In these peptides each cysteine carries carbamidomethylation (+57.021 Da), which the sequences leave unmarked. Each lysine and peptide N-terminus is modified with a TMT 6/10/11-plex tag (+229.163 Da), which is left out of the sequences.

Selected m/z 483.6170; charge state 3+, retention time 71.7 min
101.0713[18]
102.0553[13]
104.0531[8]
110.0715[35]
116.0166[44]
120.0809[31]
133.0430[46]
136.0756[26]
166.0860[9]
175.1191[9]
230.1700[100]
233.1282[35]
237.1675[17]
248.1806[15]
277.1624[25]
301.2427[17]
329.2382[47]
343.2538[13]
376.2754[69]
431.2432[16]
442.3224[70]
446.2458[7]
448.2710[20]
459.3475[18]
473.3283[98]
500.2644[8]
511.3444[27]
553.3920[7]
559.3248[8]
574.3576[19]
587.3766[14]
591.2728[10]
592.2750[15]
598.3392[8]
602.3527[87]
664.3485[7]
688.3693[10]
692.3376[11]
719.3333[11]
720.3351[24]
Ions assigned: 133.0430 imm. C(cam), 136.0756 imm. Y, 230.1700 intact tag, 237.1675 y2^2, 301.2427 a1, 329.2382 b1, 376.2754 y1, 442.3224 b2, 473.3283 y2, 574.3576 a3, 587.3766 y3, 602.3527 b3
What it could be:
1) VLCPYNPK (0.99)
Formula: C61[13C]8H111N13[15N]2O16S
Intensity explained: 57%
Backbone bonds with an ion: 6 of 7
From protein: Polymeric immunoglobulin receptor (PIGR, A0A9L0T780)
Taxon: Equus caballus
Precursor neutral mass: 1447.829 Da
Specificity: one end was not made by the enzyme
Order taken from the database: P4-Y5

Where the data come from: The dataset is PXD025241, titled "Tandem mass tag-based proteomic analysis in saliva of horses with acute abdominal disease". Taxonomy: Equus caballus. Experimental condition: material: saliva; mixed conditions: acute abdominal disease and healthy horses with pooled internal standard. Enzymatic digestion was performed using trypsin. Acquisition was done on Q Exactive Plus.